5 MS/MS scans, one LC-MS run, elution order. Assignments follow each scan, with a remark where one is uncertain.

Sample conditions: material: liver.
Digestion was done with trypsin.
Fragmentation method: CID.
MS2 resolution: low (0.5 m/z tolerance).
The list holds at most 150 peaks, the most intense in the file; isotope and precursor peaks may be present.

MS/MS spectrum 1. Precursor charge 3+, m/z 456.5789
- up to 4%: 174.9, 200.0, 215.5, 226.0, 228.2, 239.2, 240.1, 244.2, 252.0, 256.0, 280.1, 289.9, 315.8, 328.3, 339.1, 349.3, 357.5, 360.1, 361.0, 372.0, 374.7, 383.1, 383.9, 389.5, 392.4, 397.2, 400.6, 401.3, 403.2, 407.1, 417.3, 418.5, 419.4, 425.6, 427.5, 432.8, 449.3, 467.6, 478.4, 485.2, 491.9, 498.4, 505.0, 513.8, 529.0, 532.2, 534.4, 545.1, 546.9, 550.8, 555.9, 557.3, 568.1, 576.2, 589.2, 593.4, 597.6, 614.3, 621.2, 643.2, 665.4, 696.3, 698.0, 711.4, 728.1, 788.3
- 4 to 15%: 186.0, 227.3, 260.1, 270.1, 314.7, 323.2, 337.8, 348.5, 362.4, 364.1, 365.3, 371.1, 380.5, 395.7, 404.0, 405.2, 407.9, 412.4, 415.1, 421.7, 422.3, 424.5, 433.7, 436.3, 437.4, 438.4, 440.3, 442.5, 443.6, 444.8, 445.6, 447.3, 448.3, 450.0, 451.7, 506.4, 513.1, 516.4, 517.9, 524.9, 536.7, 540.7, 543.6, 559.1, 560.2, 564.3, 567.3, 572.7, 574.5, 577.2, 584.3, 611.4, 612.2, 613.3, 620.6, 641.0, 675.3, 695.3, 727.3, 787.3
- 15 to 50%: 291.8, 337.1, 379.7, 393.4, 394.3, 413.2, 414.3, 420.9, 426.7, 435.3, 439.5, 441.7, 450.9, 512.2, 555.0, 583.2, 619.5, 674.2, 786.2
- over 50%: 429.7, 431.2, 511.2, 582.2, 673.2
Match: RLC[Carbamidomethyl]ENIAGH[Carbamidomethyl]LK
Posterior probability: 0.90
Fragment assignments: 260.1 y2, 511.2 y4, 582.2 y5, 291.8 y5++, 695.3 y6, 405.2 y7++, 270.1 b2, 559.1 b4, 673.2 b5, 337.1 b5++, 786.2 b6, 611.4 b10++, 512.2 y4 isotope, 583.2 y5 isotope, 674.2 b5 isotope, 787.3 b6 isotope

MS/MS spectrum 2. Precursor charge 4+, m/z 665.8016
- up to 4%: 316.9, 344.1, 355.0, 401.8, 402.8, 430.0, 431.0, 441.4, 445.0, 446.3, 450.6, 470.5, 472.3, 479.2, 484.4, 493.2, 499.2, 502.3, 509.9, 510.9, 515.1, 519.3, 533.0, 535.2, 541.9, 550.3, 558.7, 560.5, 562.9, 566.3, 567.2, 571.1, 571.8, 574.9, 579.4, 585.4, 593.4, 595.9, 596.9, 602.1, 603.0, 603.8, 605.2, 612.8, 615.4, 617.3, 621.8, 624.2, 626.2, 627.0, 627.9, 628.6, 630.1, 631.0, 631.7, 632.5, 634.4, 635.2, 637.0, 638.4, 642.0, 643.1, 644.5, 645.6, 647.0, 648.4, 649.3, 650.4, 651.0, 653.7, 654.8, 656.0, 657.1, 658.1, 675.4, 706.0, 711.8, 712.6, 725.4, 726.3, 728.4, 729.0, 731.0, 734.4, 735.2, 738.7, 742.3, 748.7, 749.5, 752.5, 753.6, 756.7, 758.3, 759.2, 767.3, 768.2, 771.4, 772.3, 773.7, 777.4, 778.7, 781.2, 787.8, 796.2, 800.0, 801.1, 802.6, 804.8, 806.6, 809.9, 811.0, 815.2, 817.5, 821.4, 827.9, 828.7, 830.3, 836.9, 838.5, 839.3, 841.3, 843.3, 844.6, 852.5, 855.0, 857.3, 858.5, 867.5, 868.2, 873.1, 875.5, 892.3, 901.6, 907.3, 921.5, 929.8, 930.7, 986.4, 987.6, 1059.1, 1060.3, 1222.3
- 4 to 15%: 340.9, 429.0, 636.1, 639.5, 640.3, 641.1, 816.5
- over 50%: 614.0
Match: [Carbamidomethyl]-VNKEC[Carbamidomethyl]C[Carbamidomethyl]HGDLLEC[Carbamidomethyl]ADDRAELAK
Posterior probability: 0.25
Runners-up: VNKEC[Carbamidomethyl]C[Carbamidomethyl]H[Carbamidomethyl]GDLLEC[Carbamidomethyl]ADDRAELAK, 0.10
Fragment assignments (top candidate): 401.8 y7++, 639.5 y11++, 838.5 y15++, 636.1 b10++, 929.8 b15++, 815.2 b20+++

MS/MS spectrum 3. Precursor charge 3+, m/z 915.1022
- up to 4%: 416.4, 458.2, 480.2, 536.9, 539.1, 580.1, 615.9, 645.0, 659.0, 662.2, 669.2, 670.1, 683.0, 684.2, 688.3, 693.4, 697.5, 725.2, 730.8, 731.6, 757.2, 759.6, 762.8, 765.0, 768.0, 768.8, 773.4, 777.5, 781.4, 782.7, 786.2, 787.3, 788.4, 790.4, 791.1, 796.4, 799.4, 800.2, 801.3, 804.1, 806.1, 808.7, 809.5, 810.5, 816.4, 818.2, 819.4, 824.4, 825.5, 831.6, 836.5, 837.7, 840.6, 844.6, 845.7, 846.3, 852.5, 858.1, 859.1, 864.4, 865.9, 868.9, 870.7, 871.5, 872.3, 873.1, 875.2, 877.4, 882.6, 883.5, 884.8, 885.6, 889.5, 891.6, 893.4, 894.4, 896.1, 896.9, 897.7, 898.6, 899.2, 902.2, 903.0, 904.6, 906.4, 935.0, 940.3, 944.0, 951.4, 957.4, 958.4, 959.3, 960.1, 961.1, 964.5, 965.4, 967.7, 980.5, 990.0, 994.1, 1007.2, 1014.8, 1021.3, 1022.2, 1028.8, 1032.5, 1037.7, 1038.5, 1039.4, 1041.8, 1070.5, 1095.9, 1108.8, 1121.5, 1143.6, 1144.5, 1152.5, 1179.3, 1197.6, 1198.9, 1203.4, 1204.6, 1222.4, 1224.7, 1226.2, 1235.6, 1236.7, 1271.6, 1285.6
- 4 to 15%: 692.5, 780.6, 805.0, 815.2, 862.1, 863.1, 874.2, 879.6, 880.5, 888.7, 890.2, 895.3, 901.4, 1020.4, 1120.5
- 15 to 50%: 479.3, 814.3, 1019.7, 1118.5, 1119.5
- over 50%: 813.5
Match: none found

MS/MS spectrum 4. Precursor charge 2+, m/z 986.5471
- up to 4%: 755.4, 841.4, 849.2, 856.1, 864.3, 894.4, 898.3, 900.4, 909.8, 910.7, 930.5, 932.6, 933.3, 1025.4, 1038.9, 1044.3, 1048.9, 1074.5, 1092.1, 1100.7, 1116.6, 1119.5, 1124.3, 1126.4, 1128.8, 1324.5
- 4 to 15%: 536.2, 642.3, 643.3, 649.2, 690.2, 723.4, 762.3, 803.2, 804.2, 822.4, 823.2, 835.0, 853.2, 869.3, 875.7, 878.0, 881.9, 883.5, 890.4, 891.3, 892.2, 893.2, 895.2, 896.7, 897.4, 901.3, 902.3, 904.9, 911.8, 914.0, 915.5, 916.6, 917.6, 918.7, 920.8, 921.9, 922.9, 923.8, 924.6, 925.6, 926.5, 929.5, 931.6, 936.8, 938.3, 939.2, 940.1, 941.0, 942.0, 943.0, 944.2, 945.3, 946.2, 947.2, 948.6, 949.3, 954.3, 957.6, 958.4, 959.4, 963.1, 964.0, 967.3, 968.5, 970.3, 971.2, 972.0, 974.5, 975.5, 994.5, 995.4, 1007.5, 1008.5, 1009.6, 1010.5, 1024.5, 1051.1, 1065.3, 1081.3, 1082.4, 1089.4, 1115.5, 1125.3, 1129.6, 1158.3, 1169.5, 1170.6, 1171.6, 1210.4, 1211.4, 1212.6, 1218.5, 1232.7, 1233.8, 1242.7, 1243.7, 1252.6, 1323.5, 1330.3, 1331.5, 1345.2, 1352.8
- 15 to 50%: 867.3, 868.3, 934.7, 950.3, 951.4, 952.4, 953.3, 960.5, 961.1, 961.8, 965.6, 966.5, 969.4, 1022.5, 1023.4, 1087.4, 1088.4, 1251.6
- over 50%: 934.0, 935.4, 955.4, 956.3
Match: unidentified

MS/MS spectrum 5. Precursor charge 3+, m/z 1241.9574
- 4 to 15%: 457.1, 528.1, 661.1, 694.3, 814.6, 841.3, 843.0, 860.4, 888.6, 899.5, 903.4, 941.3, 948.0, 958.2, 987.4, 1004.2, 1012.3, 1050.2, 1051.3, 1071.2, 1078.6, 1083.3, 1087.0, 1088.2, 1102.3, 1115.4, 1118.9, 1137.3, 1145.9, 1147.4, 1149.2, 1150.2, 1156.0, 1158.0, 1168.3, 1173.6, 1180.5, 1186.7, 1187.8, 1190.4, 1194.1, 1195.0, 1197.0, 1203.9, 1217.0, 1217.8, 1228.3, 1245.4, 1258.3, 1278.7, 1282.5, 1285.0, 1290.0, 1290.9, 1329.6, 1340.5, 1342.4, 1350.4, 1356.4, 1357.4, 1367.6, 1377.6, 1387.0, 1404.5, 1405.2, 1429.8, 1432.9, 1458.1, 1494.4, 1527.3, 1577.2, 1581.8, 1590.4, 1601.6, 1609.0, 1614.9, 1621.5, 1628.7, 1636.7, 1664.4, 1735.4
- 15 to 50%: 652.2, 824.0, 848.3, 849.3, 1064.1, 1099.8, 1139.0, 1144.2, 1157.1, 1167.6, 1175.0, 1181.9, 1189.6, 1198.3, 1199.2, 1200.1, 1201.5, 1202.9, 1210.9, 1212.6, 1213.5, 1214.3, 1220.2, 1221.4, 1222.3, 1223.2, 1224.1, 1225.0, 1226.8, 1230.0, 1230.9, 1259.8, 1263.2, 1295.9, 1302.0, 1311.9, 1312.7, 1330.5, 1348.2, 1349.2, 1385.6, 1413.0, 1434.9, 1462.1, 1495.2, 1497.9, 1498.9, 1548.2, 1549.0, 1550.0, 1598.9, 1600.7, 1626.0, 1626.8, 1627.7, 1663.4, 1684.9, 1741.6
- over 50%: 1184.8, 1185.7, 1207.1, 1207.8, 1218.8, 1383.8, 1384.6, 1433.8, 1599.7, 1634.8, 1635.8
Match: [Carbamidomethyl]-GENVATTEVADIVGLVDFVEEVNVYGVPVPGHEGR
Posterior probability: 0.35
Fragment assignments: 652.2 y6, 848.3 y8, 1167.6 y11, 1609.0 y15, 1099.8 y20++, 1156.0 y21++, 1184.8 y22++, 1348.2 y25++, 1383.8 y26++, 1497.9 y28++, 1548.2 y29++, 1598.9 y30++, 1634.8 y31++, 1626.0 b16, 941.3 b9-NH3, 1626.8 b16 isotope